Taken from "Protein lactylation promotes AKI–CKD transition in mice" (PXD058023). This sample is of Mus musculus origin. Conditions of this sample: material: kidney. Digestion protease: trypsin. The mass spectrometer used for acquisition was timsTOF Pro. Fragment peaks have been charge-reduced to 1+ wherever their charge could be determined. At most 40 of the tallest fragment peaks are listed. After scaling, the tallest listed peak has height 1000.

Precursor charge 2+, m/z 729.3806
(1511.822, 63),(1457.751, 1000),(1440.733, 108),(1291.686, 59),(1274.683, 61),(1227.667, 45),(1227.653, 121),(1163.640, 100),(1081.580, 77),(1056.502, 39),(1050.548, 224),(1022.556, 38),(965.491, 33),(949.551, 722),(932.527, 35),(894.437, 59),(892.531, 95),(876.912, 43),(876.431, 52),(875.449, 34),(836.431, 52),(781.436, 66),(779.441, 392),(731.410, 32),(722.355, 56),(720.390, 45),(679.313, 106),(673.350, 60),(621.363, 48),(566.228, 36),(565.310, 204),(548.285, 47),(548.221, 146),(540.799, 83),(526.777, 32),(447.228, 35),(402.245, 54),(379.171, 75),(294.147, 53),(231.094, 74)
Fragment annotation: [(402.245, "y3 +QVR"), (565.310, "y4 +Y"), (779.441, "y5 +K[+86.0368]"), (892.531, "y6 +L"), (949.551, "y7 +G"), (540.799, "y8(2+) +M"), (1227.653, "y9 +F"), (231.094, "b2 +ET"), (566.228, "b5 +FMG"), (679.313, "b6 +L"), (447.228, "b7(2+) +K[+86.0368]"), (1056.502, "b8 +Y"), (548.285, "y4-NH3"), (932.527, "y7-NH3"), (548.221, "b5-H2O"), (875.449, "b7-H2O"), (876.431, "b7-NH3"), (1457.751, "precursor")]
Possible identities:
1) ETFMGLK[+86.0368]YQVR	highly likely
Chemical formula: C66H104N16O19S
Mass error: +5.6 ppm
Bonds covered: 7 of 10
Protein match: Caspase-3 (Casp3, P70677)
Organism: Mus musculus
Precursor neutral mass: 1456.747 Da
Residues whose order the peaks leave open: E1-T2, Q9-R11